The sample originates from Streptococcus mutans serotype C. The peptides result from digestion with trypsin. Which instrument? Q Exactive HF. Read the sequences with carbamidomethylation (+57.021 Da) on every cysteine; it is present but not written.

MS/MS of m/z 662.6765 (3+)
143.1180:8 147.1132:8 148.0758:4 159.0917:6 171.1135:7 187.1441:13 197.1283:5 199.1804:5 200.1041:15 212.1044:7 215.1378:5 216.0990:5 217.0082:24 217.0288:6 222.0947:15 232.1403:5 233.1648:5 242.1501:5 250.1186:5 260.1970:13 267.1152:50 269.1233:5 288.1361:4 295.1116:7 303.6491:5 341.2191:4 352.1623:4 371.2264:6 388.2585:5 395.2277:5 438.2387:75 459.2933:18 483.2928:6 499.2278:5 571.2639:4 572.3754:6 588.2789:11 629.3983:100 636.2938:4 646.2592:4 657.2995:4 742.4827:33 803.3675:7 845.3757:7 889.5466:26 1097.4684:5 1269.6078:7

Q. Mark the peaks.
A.
629.3983 → y6
267.1152 → a2
742.4827 → y7
889.5466 → y8
459.2933 → y4
200.1041 → internal AQ
260.1970 → y2
588.2789 → internal PNGTFA
147.1132 → y1
143.1180 → internal IG-CO
295.1116 → b2
212.1044 → internal PN
171.1135 → internal IG
572.3754 → y5
371.2264 → y3-NH3
1097.4684 → b10
269.1233 → internal PNG
216.0990 → internal SQ
388.2585 → y3
242.1501 → internal QI
646.2592 → b6-H2O

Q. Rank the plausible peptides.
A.
1. MYPNGTFASQFIGLAQIK 0.99

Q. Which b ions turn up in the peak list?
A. b2 and b10.